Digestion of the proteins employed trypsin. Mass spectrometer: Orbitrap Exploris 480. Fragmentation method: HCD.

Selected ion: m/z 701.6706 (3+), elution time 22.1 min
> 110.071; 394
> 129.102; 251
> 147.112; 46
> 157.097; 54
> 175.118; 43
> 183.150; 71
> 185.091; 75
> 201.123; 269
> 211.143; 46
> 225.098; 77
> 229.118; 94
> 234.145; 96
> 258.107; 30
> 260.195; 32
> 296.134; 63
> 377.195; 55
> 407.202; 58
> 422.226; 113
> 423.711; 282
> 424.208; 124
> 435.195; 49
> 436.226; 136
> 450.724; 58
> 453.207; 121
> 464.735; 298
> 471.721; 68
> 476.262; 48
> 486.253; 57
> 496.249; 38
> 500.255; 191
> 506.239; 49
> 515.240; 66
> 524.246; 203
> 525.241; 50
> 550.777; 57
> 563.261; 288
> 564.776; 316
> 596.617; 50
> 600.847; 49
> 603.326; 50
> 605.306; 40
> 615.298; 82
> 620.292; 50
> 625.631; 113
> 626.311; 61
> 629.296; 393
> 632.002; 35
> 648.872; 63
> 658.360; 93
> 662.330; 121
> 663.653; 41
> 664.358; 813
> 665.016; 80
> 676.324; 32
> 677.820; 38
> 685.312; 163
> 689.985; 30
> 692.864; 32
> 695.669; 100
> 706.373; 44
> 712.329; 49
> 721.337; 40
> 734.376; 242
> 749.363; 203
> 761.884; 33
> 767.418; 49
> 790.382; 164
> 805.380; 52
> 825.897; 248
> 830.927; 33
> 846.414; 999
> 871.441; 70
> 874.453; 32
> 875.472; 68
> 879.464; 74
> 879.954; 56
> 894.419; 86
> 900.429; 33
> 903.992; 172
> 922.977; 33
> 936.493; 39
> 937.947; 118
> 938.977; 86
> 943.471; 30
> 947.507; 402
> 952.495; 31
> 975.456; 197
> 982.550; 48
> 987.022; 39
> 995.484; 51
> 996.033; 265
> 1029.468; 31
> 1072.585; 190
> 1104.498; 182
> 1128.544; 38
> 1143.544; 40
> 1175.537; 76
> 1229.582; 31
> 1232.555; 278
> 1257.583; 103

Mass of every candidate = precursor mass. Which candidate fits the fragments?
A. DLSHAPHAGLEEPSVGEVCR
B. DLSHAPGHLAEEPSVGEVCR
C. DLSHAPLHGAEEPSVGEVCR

C
Series b and y, matched ions: 24 for A, 26 for B and 31 for C.

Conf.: high, 99%
Annotation:
- 175.118: y1
- 377.195: y3
- 506.239: y4
- 563.261: y5
- 662.330: y6
- 749.363: y7
- 846.414: y8
- 423.711: y8++
- 975.456: y9
- 1104.498: y10
- 1175.537: y11
- 1232.555: y12
- 685.312: y13++
- 790.382: y15++
- 825.897: y16++
- 894.419: y17++
- 596.617: y17+++
- 937.947: y18++
- 625.631: y18+++
- 229.118: b2
- 453.207: b4
- 524.246: b5
- 734.376: b7
- 871.441: b8
- 436.226: b8++
- 464.735: b9++
- 500.255: b10++
- 1128.544: b11
- 564.776: b11++
- 1257.583: b12
- 629.296: b12++
- 677.820: b13++
- 721.337: b14++
- 435.195: b4-H2O
- 620.292: b12-H2O++
- 712.329: b14-H2O++
- 201.123: a2
- 496.249: a5
- 1229.582: a12
- 695.669: prec-H2O+++
- 129.102: int. VG-CO
- 157.097: int. VG
- 183.150: int. PL-CO
- 185.091: int. PS
- 211.143: int. PL
- 225.098: int. SH
- 258.107: int. GAE
- 296.134: int. SHA
- 476.262: int. PLHGA
- 605.306: int. PLHGAE
- 110.071: immonium H